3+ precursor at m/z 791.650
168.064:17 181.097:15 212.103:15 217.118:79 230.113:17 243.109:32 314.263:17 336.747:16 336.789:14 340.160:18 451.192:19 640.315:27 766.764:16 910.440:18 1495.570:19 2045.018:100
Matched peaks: {"640.315": "y5", "910.440": "y8 +GNV", "451.192": "b4", "181.097": "a2"}
Assignment: (pyro)-QPNQC(cam)TQC(cam)SC(cam)SEGNVYC(cam)GLK (60%)

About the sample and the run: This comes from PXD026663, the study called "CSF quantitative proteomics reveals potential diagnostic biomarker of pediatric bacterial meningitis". The sample comes from Homo sapiens. Recorded for this sample: material: cerebrospinal fluid. The sample was digested using trypsin. The mass spectrometer was Q Exactive. Fragment peaks have been charge-reduced to 1+ wherever their charge could be determined.